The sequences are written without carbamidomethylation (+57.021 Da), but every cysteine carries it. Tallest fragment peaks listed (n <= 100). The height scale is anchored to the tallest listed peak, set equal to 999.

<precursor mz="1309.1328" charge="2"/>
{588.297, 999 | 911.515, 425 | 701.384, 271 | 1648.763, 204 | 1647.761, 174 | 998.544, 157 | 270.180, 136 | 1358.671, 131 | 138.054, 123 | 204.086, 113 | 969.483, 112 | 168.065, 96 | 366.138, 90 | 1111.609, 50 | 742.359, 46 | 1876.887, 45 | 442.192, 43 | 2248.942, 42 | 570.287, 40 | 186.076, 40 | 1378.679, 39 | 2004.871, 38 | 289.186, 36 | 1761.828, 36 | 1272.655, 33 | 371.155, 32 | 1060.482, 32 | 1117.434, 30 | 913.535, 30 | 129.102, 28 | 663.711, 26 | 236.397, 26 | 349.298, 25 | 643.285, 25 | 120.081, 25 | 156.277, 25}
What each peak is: a2 at 129.102; b3 at 270.180; y3 at 289.186; int(PSDA) at 371.155; int(PSDAA) at 442.192; y6-18 at 570.287; y6 at 588.297; y7 at 701.384; b7 at 742.359; y9 at 911.515; b9 at 969.483; y10 at 998.544; y15 at 1647.761; y15+i at 1648.763
Peptide: GVLVDEENICESCLSPILPSDAAK selected as M+1
Assignment confidence: 90%
Chemical formula: C110H182N28O41S2
Bonds covered: 8 of 23
Protein's organism: Homo sapiens

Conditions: Source species: Homo sapiens. Conditions of this sample: fraction: 04. Protease for the digest: trypsin. Tandem mass spectra were obtained by HCD.